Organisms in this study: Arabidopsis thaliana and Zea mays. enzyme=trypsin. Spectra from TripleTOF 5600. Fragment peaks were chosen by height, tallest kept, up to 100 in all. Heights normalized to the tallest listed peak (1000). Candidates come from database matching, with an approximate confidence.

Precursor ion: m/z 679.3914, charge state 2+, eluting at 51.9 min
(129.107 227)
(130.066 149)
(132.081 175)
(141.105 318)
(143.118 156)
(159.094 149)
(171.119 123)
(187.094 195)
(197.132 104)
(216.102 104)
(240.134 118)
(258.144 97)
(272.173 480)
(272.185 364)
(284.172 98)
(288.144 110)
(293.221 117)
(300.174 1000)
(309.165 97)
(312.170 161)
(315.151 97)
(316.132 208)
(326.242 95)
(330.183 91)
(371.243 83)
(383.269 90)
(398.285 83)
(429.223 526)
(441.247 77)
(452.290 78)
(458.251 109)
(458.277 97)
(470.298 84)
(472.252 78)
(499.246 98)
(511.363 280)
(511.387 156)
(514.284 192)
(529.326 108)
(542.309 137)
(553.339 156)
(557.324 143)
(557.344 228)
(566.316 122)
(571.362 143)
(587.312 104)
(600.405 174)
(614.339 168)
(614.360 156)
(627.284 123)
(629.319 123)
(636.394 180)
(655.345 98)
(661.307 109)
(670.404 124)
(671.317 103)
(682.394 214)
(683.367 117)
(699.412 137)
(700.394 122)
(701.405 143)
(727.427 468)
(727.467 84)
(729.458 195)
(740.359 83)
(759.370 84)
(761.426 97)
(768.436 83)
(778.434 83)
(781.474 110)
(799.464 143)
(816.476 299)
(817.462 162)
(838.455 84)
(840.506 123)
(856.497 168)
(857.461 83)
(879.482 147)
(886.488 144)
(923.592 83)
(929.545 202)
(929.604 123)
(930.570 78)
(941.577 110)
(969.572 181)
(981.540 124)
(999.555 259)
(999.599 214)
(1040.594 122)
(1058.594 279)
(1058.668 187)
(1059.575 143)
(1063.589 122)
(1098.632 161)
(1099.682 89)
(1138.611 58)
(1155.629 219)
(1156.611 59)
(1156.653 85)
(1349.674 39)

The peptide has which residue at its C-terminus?
Alanine, i.e. A.

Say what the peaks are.
600.41 = y6, 729.46 = y7, 816.48 = y8, 929.55 = y9, 1058.59 = y10, 300.17 = b2, 429.22 = b3, 542.31 = b4, 629.32 = b5, 886.49 = b7, 999.56 = b8, 1098.63 = b9, 1155.63 = b10, 799.46 = y8-NH3, 1040.59 = y10-H2O, 614.34 = y11-NH3(2+), 740.36 = b6-H2O, 981.54 = b8-H2O, 1138.61 = b10-NH3, 272.17 = a2, 670.40 = precursor-H2O(2+), 383.27 = LVGL internal, 470.30 = EKLV internal, 159.09 = imm(W)

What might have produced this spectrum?
LWEISEKLVGLA
Match confidence: 99%

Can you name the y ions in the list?
y6, y7, y8, y9 and y10.

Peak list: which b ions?
b2, b3, b4, b5, b7, b8, b9 and b10.

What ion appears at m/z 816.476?
The peak at m/z 816.476 is the ion y8, which here means the last 8 residues (SEKLVGLA), charge 1+.

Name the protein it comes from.
NADPH-protochlorophyllide oxidoreductase (LOC100381341, A0A804PAS4, Zea mays), residues 386 to 397; it is shared, with other genes numbering 15.